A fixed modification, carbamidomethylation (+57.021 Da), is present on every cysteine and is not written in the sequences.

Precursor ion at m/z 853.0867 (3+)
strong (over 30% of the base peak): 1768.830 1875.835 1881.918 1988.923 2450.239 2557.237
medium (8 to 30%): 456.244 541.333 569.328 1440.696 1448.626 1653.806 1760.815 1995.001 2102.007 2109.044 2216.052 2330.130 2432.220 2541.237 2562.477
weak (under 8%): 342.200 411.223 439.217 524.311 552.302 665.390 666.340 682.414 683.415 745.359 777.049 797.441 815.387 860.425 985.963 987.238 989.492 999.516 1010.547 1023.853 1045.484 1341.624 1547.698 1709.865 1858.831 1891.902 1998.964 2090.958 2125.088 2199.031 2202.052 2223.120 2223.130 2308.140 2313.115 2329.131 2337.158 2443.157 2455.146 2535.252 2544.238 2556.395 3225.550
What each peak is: nothing assigned
Proposed peptide: unknown

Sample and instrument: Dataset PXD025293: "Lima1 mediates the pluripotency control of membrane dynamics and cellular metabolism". The sample derives from Mus musculus. Sample details: treatment: proximity-dependent biotinylation of Lima1 interactors; extract: anti-biotin antibody enrichment of biotinylated peptides. Protein cleavage by trypsin. Source instrument: timsTOF Pro. Multiply charged fragments may be listed at their singly charged m/z, since the data were charge-deconvoluted.